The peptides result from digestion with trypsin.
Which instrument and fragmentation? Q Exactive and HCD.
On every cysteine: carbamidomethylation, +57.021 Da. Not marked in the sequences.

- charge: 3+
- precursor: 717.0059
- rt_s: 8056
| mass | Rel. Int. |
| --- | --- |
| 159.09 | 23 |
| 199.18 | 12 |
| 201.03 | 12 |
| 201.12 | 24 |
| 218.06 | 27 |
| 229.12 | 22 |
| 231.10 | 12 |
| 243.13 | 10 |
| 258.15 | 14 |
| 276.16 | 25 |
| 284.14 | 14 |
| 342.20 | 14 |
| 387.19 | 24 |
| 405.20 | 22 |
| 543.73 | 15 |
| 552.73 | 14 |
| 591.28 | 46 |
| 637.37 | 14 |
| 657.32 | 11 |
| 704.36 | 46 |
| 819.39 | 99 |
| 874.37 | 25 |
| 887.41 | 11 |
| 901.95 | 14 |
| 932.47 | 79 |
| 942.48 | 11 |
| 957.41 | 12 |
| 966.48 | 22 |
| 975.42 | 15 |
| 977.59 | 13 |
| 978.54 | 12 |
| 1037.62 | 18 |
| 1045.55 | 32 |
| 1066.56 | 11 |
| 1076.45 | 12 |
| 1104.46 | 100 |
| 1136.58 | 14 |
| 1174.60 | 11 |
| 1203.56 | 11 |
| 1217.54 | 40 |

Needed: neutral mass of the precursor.
2147.996 Da, from (m/z − 1.00728) × 3.

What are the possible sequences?
* GCELREETELLDLWEEK (high, 99%)

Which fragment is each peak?
imm. W at 159.09; int LD-CO at 201.12; b2 at 218.06; int LD at 229.12; int ET at 231.10; int EL at 243.13; y2-H2O at 258.15; y2 at 276.16; int LLD at 342.20; y3-H2O at 387.19; y3 at 405.20; b9-H2O^2 at 543.73; b9^2 at 552.73; y4 at 591.28; y5 at 704.36; y6 at 819.39; b7 at 874.37; y14^2 at 901.95; y7 at 932.47; b8-H2O at 957.41; y15^2 at 966.48; b8 at 975.42; y8 at 1045.55; b9 at 1104.46; y9 at 1174.60; b10 at 1217.54